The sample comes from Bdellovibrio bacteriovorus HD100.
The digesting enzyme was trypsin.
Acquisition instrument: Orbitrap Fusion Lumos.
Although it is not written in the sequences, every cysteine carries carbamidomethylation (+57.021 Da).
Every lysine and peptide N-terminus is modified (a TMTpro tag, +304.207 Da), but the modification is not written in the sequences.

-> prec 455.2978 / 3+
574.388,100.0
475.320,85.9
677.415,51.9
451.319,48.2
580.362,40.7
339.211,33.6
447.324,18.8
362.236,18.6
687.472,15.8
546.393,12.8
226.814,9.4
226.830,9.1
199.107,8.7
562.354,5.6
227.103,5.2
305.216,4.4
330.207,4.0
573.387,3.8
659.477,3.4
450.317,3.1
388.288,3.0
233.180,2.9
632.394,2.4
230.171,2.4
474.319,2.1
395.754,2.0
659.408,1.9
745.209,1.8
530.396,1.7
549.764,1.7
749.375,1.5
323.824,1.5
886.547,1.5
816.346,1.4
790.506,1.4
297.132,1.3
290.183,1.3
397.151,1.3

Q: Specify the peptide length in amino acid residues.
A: 7 amino acid residues.

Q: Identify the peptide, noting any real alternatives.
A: {"GIVLPEK": 0.99}

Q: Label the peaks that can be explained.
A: 199.107 -> int. PE-CO; 227.103 -> int. PE; 305.216 -> tag ion; 330.207 -> y3-H2O++; 339.211 -> y3++; 362.236 -> b1; 395.754 -> y4++; 447.324 -> a2; 451.319 -> y1; 475.320 -> b2; 546.393 -> a3; 562.354 -> y2-H2O; 574.388 -> b3; 580.362 -> y2; 659.408 -> y3-H2O; 659.477 -> a4; 677.415 -> y3; 687.472 -> b4; 790.506 -> y4

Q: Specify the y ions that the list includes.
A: y1, y2, y3 and y4.

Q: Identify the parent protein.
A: NADH-quinone oxidoreductase subunit C/D (nuoC, Q6MIR5), residues 459 to 465.

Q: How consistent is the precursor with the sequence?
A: Calculation gives m/z 455.2983, hence an error of -1.2 ppm.